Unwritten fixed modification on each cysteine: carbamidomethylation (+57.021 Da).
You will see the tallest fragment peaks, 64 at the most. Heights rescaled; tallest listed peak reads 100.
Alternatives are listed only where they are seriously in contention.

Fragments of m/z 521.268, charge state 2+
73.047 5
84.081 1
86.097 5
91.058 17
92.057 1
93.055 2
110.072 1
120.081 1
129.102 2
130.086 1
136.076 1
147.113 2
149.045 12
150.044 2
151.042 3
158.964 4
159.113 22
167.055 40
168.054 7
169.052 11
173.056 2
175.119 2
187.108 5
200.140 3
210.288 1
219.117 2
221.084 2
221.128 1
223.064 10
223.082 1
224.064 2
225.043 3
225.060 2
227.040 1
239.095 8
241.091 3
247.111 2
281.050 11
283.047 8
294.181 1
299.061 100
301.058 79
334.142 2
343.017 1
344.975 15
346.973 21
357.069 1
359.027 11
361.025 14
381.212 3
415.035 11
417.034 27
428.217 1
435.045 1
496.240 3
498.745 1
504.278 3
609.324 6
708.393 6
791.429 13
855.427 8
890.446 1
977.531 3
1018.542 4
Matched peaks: 147.11: y1 | 294.18: y2 | 381.21: y3 | 496.24: y4 | 609.32: y5 | 708.39: y6 | 855.43: y7 | 428.22: y7^2 | 187.11: b2 | 334.14: b3 | 129.10: y1-H2O | 130.09: y1-NH3 | 791.43: y7-CH4SO | 159.11: a2 | 84.08: immonium K-NH3 | 86.10: immonium L/I | 120.08: immonium F
Shortlist:
1. SVM[Oxidation]VLDSFK, fairly high
Calculated mass: 1040.5212 Da
Source protein: Transcription elongation factor Spt5 (nusG, A0A060HBV1)

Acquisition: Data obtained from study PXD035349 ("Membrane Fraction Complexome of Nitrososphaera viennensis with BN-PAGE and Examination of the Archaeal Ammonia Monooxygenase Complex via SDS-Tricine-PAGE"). Sample source (organism): Nitrososphaera viennensis EN76. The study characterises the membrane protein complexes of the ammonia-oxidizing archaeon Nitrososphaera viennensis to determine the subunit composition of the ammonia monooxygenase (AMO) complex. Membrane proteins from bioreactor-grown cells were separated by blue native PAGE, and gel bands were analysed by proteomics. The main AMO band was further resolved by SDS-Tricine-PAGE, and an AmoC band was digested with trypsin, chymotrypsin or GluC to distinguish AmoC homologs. Recorded for this sample: strain: EN76; material: membrane fraction; medium: freshwater medium with ammonium chloride and pyruvate; setting: continuous bioreactor culture; extract: n-dodecyl-beta-D-maltoside solubilised membrane proteins, gel bands. Digestion: trypsin. Acquisition was done on Q Exactive HF. Peaks come from MaxQuant's processed lists, in which most multiply charged fragments are given as 1+.